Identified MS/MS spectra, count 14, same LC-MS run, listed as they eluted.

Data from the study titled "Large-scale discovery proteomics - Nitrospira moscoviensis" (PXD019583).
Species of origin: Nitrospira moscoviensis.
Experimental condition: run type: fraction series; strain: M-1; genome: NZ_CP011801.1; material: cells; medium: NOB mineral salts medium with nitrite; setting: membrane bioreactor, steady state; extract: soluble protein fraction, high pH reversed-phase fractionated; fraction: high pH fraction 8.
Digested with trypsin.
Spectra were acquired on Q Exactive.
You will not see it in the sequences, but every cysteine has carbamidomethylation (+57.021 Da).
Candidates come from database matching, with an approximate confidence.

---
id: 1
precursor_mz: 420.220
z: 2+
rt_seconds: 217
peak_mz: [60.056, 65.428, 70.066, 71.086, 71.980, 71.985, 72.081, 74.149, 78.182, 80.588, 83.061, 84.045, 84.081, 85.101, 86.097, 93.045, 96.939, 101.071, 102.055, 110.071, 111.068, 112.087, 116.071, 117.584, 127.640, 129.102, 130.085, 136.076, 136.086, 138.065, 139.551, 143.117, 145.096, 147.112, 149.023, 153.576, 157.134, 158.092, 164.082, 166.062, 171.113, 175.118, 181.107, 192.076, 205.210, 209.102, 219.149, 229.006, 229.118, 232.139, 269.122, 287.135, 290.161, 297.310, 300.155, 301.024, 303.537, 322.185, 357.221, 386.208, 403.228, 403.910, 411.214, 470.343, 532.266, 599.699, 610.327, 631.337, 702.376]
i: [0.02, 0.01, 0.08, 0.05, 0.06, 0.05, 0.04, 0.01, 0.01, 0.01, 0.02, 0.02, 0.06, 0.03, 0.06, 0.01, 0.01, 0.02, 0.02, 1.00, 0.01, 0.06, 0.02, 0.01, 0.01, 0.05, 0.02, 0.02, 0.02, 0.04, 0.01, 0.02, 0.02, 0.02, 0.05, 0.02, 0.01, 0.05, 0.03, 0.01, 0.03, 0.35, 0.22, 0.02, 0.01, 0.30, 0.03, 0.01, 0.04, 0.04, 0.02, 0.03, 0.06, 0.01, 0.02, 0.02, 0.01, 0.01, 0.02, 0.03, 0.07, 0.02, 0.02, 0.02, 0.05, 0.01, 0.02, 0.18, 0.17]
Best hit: HAVEVER (high)
Formula: C35H58N12O12 | Protein: 7-cyano-7-deazaguanine synthase (queC, A0A0K2G9F9) | Measured neutral mass: 838.425 Da
Annotation:
- 175.118: y1
- 403.228: y3
- 532.266: y4
- 631.337: y5
- 702.376: y6
- 209.102: b2
- 158.092: y1-NH3
- 287.135: y2-NH3
- 290.161: b3-H2O
- 181.107: a2
- 411.214: precursor-H2O++
- 143.117: int(AV-CO)
- 171.113: int(AV)
- 229.118: int(VE)
- 300.155: int(AVE)
- 72.081: imm. V
- 84.045: imm. E-H2O
- 102.055: imm. E
- 110.071: imm. H
- 112.087: imm. R-NH3

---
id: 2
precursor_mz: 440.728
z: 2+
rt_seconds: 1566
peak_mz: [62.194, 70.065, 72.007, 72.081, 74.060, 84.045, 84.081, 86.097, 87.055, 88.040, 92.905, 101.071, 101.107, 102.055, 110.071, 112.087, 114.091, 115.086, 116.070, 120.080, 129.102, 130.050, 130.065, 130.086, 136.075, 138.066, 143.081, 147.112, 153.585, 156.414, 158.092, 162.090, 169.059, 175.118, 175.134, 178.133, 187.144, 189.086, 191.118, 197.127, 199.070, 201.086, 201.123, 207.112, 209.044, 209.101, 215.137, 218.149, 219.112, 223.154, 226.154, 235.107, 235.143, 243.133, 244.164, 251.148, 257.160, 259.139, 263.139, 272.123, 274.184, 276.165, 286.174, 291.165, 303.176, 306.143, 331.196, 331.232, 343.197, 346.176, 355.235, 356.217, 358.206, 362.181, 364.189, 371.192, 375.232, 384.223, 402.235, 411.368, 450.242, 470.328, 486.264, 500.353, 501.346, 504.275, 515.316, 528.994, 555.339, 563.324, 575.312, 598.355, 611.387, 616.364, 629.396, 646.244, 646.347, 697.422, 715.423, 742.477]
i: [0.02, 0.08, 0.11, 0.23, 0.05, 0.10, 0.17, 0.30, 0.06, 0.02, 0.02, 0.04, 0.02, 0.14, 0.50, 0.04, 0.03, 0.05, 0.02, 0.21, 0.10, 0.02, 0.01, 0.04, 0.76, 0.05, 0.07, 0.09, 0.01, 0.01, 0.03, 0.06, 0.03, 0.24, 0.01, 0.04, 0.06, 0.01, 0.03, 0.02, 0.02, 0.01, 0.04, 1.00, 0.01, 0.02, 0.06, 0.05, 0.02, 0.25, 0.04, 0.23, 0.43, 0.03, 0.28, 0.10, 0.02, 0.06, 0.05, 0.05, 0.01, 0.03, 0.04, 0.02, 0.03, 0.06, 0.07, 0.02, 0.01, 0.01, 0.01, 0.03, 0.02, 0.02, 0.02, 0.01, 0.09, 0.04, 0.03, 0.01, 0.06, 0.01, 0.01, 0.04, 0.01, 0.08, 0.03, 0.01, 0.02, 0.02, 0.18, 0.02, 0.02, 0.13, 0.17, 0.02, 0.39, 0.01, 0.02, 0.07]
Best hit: SFAAEVTR (high)
Formula: C38H61N11O13 | Protein: histidine kinase (NITMOv2_2703, A0A0K2GE31) | Measured neutral mass: 879.441 Da
Annotation:
- 175.118: y1
- 276.165: y2
- 375.232: y3
- 504.275: y4
- 575.312: y5
- 646.347: y6
- 235.107: b2
- 306.143: b3
- 158.092: y1-NH3
- 259.139: y2-NH3
- 358.206: y3-NH3
- 486.264: y4-H2O
- 207.112: a2
- 272.123: int(AAE)
- 371.192: int(AAEV)
- 72.081: imm. V
- 74.060: imm. T
- 84.045: imm. E-H2O
- 102.055: imm. E
- 112.087: imm. R-NH3
- 120.080: imm. F
Likely also present: YVTLASPK (2+), giving y1 147.112, y2 244.164, b2 263.139, y3 331.196, y4 402.235, y5 515.316, y6 616.364

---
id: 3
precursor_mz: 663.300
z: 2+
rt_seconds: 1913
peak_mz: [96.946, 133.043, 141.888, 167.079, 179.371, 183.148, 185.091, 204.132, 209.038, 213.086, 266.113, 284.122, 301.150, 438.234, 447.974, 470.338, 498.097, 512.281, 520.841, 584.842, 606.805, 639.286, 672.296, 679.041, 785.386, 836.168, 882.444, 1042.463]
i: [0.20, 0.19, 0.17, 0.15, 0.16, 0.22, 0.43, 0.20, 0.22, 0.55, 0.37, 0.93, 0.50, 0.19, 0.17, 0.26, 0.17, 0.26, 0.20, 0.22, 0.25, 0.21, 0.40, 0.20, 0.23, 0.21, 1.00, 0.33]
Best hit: DPACPLCGPNPK (fairly high)
Formula: C55H88N16O18S2 | Protein: Molybdopterin-synthase adenylyltransferase (moeB, A0A0K2GDY5) | Measured neutral mass: 1324.585 Da
Annotation:
- 512.281: y5
- 672.296: y6
- 785.386: y7
- 882.444: y8
- 1042.463: y9
- 213.086: b2
- 284.122: b3
- 438.234: y4-NH3
- 266.113: b3-H2O
- 185.091: a2
- 639.286: int(PLCGPN)
- 133.043: imm. C(cam)

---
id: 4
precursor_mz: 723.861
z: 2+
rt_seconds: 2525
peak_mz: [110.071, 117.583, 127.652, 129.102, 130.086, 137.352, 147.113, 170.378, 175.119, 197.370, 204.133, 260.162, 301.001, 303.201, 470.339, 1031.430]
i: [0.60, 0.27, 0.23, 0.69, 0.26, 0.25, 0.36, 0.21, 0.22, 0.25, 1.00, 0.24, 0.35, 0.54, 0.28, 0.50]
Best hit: TSVDHGTAFDIVGK (fairly high)
Formula: C63H99N17O22 | Protein: 4-hydroxythreonine-4-phosphate dehydrogenase (pdxA, A0A0K2G7I5) | Measured neutral mass: 1445.707 Da
Annotation:
- 147.113: y1
- 204.133: y2
- 303.201: y3
- 1031.430: b10
- 129.102: y1-H2O
- 130.086: y1-NH3
- 260.162: a3
- 110.071: imm. H

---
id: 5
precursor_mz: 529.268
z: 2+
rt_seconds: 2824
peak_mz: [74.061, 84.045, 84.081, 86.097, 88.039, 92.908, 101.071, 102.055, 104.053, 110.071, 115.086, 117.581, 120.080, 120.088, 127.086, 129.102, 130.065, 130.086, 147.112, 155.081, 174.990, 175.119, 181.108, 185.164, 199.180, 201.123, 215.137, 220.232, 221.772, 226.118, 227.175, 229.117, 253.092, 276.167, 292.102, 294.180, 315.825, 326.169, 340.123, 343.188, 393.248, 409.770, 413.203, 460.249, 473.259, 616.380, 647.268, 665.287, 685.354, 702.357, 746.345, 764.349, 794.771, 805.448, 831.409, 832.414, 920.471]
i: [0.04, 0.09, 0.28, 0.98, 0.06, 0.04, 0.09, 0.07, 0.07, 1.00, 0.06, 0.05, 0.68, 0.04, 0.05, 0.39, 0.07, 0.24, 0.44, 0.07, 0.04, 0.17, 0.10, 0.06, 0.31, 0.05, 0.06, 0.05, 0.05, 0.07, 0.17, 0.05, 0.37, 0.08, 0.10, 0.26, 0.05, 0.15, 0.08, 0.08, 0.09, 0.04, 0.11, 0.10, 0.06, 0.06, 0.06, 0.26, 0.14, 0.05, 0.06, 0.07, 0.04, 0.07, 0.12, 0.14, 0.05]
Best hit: HDSPLDVFK (high)
Formula: C48H72N12O15 | Protein: Uncharacterized protein (NITMOv2_2233, A0A0K2GCQ9) | Measured neutral mass: 1056.521 Da
Annotation:
- 147.112: y1
- 294.180: y2
- 393.248: y3
- 805.448: y7
- 920.471: y8
- 253.092: b2
- 340.123: b3
- 665.287: b6
- 764.349: b7
- 129.102: y1-H2O
- 130.086: y1-NH3
- 746.345: b7-H2O
- 201.123: int(LD-CO)
- 229.117: int(LD)
- 326.169: int(PLD)
- 413.203: int(DSPL)
- 84.081: imm. K-NH3
- 86.097: imm. L/I
- 88.039: imm. D
- 110.071: imm. H
- 120.080: imm. F

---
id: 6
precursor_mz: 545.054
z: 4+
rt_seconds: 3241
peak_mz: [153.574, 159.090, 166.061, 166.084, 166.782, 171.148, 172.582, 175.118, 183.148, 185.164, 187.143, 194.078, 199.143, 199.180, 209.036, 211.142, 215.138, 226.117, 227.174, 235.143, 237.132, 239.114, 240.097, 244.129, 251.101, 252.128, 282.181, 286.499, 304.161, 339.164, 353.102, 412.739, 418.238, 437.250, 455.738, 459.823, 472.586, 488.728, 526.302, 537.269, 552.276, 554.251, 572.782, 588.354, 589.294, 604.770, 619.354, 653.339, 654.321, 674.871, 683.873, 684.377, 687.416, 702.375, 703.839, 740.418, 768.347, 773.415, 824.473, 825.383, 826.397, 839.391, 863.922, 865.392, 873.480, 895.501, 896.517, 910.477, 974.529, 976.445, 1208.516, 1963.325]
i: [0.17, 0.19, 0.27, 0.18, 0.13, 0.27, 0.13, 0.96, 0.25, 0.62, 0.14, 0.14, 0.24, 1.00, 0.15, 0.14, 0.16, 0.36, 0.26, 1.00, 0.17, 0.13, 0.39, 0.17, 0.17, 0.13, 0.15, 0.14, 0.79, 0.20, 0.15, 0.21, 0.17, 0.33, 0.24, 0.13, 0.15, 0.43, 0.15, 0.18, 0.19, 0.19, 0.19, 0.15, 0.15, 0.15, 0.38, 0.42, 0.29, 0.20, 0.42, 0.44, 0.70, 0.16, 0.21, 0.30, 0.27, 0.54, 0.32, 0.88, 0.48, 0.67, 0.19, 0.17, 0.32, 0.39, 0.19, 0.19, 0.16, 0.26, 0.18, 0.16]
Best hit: QQVVDKIESVNLHGVLKDR (fairly high)
Formula: C94H161N29O30 | Protein: RNA polymerase sigma factor SigA (rpoD, A0A0K2G9K6) | Measured neutral mass: 2176.187 Da
Annotation:
- 175.118: y1
- 418.238: y3
- 687.416: y6
- 824.473: y7
- 412.739: y7++
- 526.302: y9++
- 619.354: y11++
- 683.873: y12++
- 740.418: y13++
- 674.871: y12-H2O++
- 239.114: b2-H2O
- 240.097: b2-NH3
- 339.164: b3-NH3
- 437.250: b4-H2O
- 552.276: b5-H2O
- 684.377: y12++ isotope

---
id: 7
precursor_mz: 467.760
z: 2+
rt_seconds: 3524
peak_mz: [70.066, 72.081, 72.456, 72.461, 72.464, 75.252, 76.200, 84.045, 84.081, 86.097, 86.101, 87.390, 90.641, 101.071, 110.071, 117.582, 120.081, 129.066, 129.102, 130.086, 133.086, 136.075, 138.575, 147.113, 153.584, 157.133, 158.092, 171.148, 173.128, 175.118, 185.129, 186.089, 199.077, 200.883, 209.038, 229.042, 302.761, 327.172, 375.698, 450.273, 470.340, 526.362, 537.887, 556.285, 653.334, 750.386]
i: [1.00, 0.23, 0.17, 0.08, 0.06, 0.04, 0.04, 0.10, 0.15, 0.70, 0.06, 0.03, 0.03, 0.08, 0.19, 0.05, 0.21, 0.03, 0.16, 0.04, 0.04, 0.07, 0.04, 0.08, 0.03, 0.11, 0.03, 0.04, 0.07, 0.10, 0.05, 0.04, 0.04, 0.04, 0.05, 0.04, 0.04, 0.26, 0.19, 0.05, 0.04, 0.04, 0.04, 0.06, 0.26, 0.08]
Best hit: LAPPSFFR (fairly high)
Formula: C46H67N11O10 | Protein: Uncharacterized protein (NITMOv2_3138, A0A0K2GG02) | Measured neutral mass: 933.505 Da
Annotation:
- 175.118: y1
- 556.285: y4
- 653.334: y5
- 327.172: y5++
- 750.386: y6
- 375.698: y6++
- 185.129: b2
- 158.092: y1-NH3
- 157.133: a2
- 70.066: imm. P
- 86.097: imm. L/I
- 120.081: imm. F

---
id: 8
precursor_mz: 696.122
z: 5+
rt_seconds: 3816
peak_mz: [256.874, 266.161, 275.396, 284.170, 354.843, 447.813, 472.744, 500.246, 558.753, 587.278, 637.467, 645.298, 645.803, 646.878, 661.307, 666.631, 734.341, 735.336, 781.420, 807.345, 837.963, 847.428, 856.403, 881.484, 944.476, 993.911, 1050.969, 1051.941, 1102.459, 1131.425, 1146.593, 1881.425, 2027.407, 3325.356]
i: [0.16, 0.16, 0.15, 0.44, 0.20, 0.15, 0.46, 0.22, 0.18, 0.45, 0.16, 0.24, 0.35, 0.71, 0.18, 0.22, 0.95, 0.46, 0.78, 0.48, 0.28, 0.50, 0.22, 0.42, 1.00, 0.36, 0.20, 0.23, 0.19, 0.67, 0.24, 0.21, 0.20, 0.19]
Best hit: AFTNPLHENHQPGIYHCAGCDLPLFSSEHK (fairly high)
Formula: C153H222N44O46S2 | Protein: peptide-methionine (R)-S-oxide reductase (msrB, A0A0K2GDQ0) | Measured neutral mass: 3475.574 Da
Annotation:
- 284.170: y2
- 500.246: y4
- 587.278: y5
- 734.341: y6
- 847.428: y7
- 944.476: y8
- 472.744: y8++
- 856.403: y22+++
- 645.298: b11++
- 807.345: b21+++
- 266.161: y2-H2O
- 645.803: b11++ isotope

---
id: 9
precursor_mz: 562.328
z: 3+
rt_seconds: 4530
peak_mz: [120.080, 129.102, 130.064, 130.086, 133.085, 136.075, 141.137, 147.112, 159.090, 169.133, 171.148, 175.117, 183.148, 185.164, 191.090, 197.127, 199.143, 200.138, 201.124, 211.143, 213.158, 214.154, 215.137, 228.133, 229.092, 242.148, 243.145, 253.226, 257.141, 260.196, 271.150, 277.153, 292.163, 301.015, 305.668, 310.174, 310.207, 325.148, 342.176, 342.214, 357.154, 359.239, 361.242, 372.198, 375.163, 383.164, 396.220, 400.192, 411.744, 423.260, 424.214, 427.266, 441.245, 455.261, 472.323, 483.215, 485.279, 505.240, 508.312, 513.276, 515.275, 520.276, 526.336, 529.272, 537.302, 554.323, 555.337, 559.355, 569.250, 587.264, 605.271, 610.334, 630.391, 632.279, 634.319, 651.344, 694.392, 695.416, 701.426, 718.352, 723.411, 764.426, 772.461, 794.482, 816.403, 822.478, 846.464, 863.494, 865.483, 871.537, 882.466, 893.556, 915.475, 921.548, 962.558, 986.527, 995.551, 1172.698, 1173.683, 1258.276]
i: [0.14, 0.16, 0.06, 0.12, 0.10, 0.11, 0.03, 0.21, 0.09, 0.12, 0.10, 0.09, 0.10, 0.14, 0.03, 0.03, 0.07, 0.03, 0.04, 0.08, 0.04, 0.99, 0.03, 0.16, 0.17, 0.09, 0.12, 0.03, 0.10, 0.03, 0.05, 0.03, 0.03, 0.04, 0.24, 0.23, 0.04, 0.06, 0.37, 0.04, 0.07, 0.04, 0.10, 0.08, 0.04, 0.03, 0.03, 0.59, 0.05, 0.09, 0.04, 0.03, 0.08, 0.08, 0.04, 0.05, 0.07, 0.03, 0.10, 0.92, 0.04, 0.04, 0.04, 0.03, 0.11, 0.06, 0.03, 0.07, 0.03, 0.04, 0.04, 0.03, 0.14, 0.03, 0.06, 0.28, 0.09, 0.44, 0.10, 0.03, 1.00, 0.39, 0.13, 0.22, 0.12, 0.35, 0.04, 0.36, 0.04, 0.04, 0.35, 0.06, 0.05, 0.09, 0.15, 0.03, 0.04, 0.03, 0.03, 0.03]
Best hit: RNEIPLVVLNNLYK (high)
Formula: C77H129N21O21 | Protein: DNA gyrase subunit A (gyrA, A0A0K2G694) | Measured neutral mass: 1683.962 Da
Annotation:
- 147.112: y1
- 310.174: y2
- 423.260: y3
- 537.302: y4
- 651.344: y5
- 764.426: y6
- 863.494: y7
- 962.558: y8
- 1172.698: y10
- 271.150: b2
- 400.192: b3
- 513.276: b4
- 257.141: b4++
- 610.334: b5
- 305.668: b5++
- 723.411: b6
- 822.478: b7
- 411.744: b7++
- 921.548: b8
- 129.102: y1-H2O
- 130.086: y1-NH3
- 292.163: y2-H2O
- 520.276: y4-NH3
- 634.319: y5-NH3
- 846.464: y7-NH3
- 383.164: b3-NH3
- 372.198: a3
- 485.279: a4
- 695.416: a6
- 794.482: a7
- 893.556: a8
- 171.148: int(VV-CO)
- 183.148: int(IP-CO)
- 185.164: int(LV-CO)
- 199.143: int(VV)
- 200.138: int(LN-CO)
- 211.143: int(IP)
- 213.158: int(LV)
- 228.133: int(LN)
- 229.092: int(NN)
- 277.153: int(LY)
- 342.176: int(LNN)
- 441.245: int(VLNN)
- 455.261: int(LNNL)
- 505.240: int(NNLY)
- 136.075: imm. Y

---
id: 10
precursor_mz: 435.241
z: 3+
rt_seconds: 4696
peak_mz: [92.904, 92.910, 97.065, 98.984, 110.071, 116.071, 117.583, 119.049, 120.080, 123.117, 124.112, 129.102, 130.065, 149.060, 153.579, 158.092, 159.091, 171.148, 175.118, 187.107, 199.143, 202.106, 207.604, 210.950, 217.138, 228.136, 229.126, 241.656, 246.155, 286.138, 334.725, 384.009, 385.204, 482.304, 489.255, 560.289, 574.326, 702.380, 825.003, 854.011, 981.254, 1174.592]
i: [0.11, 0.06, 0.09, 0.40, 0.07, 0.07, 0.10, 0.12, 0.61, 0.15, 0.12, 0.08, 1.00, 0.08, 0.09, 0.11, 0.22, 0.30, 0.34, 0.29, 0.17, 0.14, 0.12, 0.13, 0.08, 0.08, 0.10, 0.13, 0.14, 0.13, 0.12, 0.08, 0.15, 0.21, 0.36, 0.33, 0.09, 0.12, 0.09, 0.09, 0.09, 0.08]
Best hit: VVEGVFLAGWAR (high)
Formula: C62H94N16O15 | Protein: Putative Ferredoxin-NADP(+) reductase (NITMOv2_2087, A0A0K2GCC5) | Measured neutral mass: 1302.701 Da
Annotation:
- 175.118: y1
- 246.155: y2
- 489.255: y4
- 560.289: y5
- 199.143: b2
- 385.204: b4
- 158.092: y1-NH3
- 229.126: y2-NH3
- 171.148: a2
- 286.138: int(VEG)
- 120.080: imm. F
- 159.091: imm. W

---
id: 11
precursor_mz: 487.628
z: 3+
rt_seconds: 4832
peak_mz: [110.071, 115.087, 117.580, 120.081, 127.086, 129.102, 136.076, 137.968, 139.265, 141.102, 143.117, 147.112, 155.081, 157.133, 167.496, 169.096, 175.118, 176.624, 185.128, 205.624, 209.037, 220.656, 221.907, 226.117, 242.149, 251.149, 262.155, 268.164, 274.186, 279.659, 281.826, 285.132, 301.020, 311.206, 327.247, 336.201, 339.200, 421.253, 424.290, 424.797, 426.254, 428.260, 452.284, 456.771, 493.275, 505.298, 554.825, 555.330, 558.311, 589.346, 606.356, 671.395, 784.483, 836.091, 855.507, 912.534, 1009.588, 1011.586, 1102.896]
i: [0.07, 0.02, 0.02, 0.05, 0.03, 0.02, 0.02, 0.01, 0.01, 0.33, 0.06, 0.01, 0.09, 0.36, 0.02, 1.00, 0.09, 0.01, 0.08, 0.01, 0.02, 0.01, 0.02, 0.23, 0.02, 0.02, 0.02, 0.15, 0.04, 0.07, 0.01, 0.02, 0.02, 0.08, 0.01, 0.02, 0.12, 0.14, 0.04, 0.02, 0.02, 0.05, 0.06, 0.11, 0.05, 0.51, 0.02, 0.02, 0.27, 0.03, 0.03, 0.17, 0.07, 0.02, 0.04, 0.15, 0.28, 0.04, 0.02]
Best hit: ALPAVPGALLHFVR (high)
Formula: C70H113N19O15 | Protein: Bifunctional deaminase-reductase domain protein (NITMOv2_0929, A0A0K2G8S9) | Measured neutral mass: 1459.862 Da
Annotation:
- 175.118: y1
- 274.186: y2
- 421.253: y3
- 558.311: y4
- 279.659: y4++
- 671.395: y5
- 336.201: y5++
- 784.483: y6
- 855.507: y7
- 428.260: y7++
- 912.534: y8
- 456.771: y8++
- 1009.588: y9
- 505.298: y9++
- 426.254: y12+++
- 185.128: b2
- 452.284: b5
- 606.356: b7
- 157.133: a2
- 424.290: a5
- 127.086: int(PG-CO)
- 141.102: int(PA-CO)
- 155.081: int(PG)
- 169.096: int(PA)
- 226.117: int(PGA)
- 242.149: int(GAL)
- 251.149: int(LH)
- 268.164: int(PAV)
- 285.132: int(HF)
- 339.200: int(PGAL)
- 493.275: int(PAVPGA)
- 589.346: int(PGALLH)
- 110.071: imm. H
- 120.081: imm. F

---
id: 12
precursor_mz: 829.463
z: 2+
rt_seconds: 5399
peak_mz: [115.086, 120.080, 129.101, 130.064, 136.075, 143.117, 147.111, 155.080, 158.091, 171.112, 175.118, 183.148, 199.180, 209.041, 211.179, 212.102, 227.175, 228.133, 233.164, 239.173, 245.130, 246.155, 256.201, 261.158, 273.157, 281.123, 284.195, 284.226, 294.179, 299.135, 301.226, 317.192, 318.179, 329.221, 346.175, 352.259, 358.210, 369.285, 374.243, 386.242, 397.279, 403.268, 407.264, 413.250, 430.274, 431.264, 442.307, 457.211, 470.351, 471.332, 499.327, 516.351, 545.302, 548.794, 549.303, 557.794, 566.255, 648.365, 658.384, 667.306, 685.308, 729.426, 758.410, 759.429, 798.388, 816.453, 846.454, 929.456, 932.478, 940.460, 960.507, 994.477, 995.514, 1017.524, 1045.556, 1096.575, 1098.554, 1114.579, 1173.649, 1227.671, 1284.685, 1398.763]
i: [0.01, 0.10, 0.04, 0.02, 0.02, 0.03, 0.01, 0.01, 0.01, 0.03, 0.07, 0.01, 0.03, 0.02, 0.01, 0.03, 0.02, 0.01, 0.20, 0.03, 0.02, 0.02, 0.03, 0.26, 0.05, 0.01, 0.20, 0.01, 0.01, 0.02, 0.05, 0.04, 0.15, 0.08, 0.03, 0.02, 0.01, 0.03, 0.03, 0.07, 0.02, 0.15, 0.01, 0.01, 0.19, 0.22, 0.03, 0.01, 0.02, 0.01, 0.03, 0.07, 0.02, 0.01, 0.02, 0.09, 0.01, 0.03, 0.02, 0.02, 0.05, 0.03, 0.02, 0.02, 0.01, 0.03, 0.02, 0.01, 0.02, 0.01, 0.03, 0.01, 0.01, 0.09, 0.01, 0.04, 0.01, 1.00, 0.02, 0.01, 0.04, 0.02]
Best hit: LFLGIPGGSSALDIAAR (high)
Formula: C75H124N20O22 | Protein: Endonuclease MutS2 (mutS, A0A0K2GA17) | Measured neutral mass: 1656.911 Da
Annotation:
- 175.118: y1
- 246.155: y2
- 317.192: y3
- 430.274: y4
- 545.302: y5
- 658.384: y6
- 729.426: y7
- 816.453: y8
- 960.507: y10
- 1017.524: y11
- 1114.579: y12
- 557.794: y12++
- 1227.671: y13
- 1284.685: y14
- 261.158: b2
- 374.243: b3
- 431.264: b4
- 158.091: y1-NH3
- 1096.575: y12-H2O
- 548.794: y12-H2O++
- 413.250: b4-H2O
- 233.164: a2
- 403.268: a4
- 143.117: int(LG-CO)
- 155.080: int(PG)
- 171.112: int(LG)
- 212.102: int(PGG)
- 284.195: int(LGI)
- 299.135: int(PGGS)
- 318.179: int(FLG)
- 120.080: imm. F

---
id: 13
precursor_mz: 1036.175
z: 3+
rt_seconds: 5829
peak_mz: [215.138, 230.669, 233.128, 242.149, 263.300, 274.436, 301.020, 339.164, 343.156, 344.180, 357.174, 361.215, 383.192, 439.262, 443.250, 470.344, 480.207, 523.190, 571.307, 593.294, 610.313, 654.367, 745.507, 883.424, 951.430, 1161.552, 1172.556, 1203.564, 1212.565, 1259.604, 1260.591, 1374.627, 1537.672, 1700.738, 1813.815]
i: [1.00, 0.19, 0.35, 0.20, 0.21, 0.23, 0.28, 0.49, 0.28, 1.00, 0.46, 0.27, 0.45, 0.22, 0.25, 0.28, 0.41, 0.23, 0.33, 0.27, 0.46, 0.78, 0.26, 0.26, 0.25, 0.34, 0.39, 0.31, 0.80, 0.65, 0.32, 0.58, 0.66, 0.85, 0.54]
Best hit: TIEVQLPGIDNLLYYDSTSTNDGHVSVR (fairly high)
Formula: C135H212N36O48 | Protein: Multidrug efflux system protein (NITMOv2_0025, A0A0K2G6J6) | Measured neutral mass: 3105.503 Da
Annotation:
- 361.215: y3
- 654.367: y6
- 883.424: y8
- 1172.556: y11
- 1259.604: y12
- 1374.627: y13
- 1537.672: y14
- 1700.738: y15
- 1813.815: y16
- 215.138: b2
- 344.180: b3
- 443.250: b4
- 571.307: b5
- 1203.564: y22-NH3++
- 242.149: int(QL)
- 339.164: int(EVQ-H2O)
- 357.174: int(EVQ)
- 383.192: int(PGID)
- 610.313: int(PGIDNL)

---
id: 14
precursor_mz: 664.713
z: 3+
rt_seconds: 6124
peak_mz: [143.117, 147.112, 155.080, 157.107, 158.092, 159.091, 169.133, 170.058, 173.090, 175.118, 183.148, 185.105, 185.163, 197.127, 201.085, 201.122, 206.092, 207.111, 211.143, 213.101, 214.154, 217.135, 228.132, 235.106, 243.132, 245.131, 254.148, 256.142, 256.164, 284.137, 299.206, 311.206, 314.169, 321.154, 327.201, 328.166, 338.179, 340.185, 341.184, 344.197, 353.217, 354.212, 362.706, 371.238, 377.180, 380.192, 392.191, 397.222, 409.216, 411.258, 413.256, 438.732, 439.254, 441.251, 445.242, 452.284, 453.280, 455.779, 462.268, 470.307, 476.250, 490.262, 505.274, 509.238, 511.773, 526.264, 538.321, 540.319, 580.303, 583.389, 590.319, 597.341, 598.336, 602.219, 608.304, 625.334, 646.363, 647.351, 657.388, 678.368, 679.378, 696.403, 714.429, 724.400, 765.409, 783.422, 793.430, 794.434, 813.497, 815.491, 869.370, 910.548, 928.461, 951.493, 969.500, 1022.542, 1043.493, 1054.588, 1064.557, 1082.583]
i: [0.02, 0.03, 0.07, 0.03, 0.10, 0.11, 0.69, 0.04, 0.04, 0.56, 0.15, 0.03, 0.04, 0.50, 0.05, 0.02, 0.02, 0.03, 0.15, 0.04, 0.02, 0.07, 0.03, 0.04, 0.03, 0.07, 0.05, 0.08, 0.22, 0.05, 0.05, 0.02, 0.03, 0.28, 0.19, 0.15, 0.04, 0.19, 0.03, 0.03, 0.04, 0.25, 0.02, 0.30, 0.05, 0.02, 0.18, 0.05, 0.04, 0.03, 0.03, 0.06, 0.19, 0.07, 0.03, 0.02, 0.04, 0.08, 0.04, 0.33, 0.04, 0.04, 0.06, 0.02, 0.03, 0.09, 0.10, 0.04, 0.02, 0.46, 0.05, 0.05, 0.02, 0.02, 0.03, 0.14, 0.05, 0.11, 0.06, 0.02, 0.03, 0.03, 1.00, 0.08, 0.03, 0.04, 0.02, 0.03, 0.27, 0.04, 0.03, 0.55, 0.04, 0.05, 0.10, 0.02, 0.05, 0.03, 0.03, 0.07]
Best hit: WPIEVVSTGLPVMIVPVR (high)
Formula: C94H154N22O23S | Protein: Putative isomerase (yddE, A0A0K2GC12) | Measured neutral mass: 1991.117 Da
Annotation:
- 175.118: y1
- 371.238: y3
- 470.307: y4
- 583.389: y5
- 714.429: y6
- 813.497: y7
- 910.548: y8
- 455.779: y8++
- 284.137: b2
- 397.222: b3
- 526.264: b4
- 625.334: b5
- 724.400: b6
- 969.500: b9
- 1082.583: b10
- 157.107: y1-H2O
- 158.092: y1-NH3
- 354.212: y3-NH3
- 453.280: y4-NH3
- 951.493: b9-H2O
- 256.142: a2
- 597.341: a5
- 696.403: a6
- 1054.588: a10
- 169.133: int(PV-CO)
- 183.148: int(PI-CO)
- 197.127: int(PV)
- 211.143: int(PI)
- 217.135: int(MI-CO)
- 243.132: int(IE)
- 245.131: int(MI)
- 328.166: int(PVM)
- 340.185: int(PIE)
- 344.197: int(VMI)
- 439.254: int(PIEV)
- 441.251: int(LPVM)
- 538.321: int(PIEVV)
- 540.319: int(PVMIV)
- 159.091: imm. W